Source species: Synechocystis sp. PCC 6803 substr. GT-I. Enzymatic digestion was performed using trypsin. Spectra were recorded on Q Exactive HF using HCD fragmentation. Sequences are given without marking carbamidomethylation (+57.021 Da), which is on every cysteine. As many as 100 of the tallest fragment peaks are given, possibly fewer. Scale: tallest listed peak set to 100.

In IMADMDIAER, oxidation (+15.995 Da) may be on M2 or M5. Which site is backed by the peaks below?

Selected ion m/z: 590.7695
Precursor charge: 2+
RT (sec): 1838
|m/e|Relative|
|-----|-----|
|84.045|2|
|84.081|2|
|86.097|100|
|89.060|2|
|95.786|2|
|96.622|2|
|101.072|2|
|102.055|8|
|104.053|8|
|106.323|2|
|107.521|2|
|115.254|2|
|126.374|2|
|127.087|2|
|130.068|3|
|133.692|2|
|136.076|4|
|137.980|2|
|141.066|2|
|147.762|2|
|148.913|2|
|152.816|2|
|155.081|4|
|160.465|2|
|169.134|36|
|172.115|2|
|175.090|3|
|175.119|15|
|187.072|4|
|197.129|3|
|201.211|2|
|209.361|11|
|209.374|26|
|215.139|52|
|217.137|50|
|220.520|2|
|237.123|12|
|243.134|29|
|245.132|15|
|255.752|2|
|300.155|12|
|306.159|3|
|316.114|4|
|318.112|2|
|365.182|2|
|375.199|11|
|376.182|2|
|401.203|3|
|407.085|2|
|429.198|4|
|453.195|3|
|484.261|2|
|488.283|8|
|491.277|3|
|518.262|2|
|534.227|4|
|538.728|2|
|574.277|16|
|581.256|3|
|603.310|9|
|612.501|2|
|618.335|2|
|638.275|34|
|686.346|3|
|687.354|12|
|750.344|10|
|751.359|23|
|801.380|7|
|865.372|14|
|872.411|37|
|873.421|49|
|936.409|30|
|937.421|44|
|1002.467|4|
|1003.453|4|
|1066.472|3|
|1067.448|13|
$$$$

The modification is placed on M5, which gives IMADM(+15.99)DIAER. On the basis of b2 at 245.132, y7 at 865.372 and y8 at 936.409, the site that fits is M5, not M2.

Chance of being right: 0.99
Assignments: 84.05 is imm(E-H2O), 86.10 is imm(L/I), 102.06 is imm(E), 104.05 is imm(M), 175.12 is y1, 217.14 is a2, 245.13 is b2, 318.11 is int(MAD), 375.20 is y3, 488.28 is y4, 534.23 is y9++, 603.31 is y5, 686.35 is y6-CH4SO, 750.34 is y6, 865.37 is y7, 872.41 is y8-CH4SO, 936.41 is y8, 1003.45 is y9-CH4SO, 1067.45 is y9
Probable co-eluting peptide: LEGELGQM(+15.99)MR [z=2] - 243.13 is b2, 300.16 is b3, 306.16 is y2, 429.20 is b4, 453.20 is y3, 581.26 is y4, 638.28 is y5, 751.36 is y6, 937.42 is y8, 1066.47 is y9